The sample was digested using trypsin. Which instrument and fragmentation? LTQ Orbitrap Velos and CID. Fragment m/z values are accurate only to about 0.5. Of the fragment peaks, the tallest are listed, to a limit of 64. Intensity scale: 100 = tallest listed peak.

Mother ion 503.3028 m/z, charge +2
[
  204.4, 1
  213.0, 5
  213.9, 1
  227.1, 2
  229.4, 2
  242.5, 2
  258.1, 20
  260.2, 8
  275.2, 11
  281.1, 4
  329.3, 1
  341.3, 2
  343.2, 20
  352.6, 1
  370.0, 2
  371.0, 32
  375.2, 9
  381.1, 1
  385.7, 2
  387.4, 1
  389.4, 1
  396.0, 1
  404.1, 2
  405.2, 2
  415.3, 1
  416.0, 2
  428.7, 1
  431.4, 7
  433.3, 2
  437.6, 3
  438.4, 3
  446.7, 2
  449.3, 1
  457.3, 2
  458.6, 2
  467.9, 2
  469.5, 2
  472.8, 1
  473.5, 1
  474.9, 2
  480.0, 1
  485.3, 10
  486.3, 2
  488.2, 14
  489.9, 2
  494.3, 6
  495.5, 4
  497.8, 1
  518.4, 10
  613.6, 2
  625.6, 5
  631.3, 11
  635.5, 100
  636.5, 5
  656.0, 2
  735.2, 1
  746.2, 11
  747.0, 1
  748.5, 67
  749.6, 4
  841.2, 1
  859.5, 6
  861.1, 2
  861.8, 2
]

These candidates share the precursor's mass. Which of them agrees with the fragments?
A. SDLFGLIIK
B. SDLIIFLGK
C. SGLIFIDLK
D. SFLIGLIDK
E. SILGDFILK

Choice C (SGLIFIDLK).

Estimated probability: 99%
Assigned peaks: 635.5 [y5], 748.5 [y6], 371.0 [b4], 343.2 [a4], 258.1 [b3], 488.2 [y4], 631.3 [b6], 746.2 [b7], 518.4 [b5], 375.2 [y3], 260.2 [y2], 431.4 [y7++], 494.3 [p-H2O++], 859.5 [b8], 636.5 [y5 iso1], 749.6 [y6 iso1], 747.0 [b7 iso1]